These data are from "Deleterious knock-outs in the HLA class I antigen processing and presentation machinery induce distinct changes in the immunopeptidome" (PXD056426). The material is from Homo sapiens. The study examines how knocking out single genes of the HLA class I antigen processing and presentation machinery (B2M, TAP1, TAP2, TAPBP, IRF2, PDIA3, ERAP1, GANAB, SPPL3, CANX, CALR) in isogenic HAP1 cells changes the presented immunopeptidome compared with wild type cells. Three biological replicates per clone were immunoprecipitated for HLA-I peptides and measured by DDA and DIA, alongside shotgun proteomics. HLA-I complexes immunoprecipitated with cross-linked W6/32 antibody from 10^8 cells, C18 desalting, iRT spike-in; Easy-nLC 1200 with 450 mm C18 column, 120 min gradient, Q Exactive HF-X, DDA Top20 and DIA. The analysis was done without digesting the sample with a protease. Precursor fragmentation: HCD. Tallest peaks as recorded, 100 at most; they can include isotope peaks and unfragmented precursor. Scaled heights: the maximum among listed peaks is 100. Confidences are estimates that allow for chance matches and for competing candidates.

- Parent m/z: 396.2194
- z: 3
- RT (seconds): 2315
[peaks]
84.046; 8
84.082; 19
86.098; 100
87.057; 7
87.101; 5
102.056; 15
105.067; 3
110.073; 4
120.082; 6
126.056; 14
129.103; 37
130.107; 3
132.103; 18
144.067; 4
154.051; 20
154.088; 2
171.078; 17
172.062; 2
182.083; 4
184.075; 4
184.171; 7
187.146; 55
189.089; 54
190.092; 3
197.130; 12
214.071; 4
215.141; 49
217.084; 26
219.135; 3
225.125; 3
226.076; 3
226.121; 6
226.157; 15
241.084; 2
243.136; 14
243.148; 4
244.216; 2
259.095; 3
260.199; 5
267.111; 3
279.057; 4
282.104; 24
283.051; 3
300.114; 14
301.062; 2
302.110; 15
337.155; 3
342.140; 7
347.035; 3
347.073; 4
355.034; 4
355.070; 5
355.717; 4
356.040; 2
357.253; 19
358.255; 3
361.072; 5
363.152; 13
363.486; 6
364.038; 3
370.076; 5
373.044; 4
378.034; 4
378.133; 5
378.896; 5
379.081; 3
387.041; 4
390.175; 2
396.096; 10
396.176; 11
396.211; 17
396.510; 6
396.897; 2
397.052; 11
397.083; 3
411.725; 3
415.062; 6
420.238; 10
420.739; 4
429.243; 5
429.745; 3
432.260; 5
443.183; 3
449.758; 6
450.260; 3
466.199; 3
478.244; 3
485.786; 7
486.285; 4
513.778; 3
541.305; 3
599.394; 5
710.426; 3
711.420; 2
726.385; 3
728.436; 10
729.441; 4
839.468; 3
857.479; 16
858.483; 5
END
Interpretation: SEIEENKPKL (99%)
Molecular formula: C51H87N13O19
Precursor mass error: +10.3 ppm
Share of listed intensity explained: 40%
Protein match: Inositol hexakisphosphate and diphosphoinositol-pentakisphosphate kinase 2 (PPIP5K2, O43314)
Organism: Homo sapiens
Observed mass: 1185.636 Da
Order not fixed by the main ion series: S1-E2, N6-K7
Fragment matches: 86.098 is Imm-L/I; 189.089 is a2; 217.084 is b2; 84.082 is Imm-K-NH3; 357.253 is y3; 132.103 is y1; 857.479 is y7; 102.056 is Imm-E; 728.436 is y6; 420.238 is y7-H2O 2+; 84.046 is Imm-E-H2O; 485.786 is y8 2+; 87.057 is Imm-N; 260.199 is y2; 599.394 is y5; 858.483 is y7 iso1; 87.101 is Imm-L/I iso1; 429.243 is y7 2+; 486.285 is y8 2+ iso1; 420.739 is y7-H2O 2+ iso1; 729.441 is y6 iso1; 355.717 is y6-H2O 2+; 839.468 is y7-H2O; 190.092 is a2 iso1; 710.426 is y6-H2O; 358.255 is y3 iso1; 429.745 is y7 2+ iso1; 541.305 is y9-H2O 2+; 711.420 is y6-H2O iso1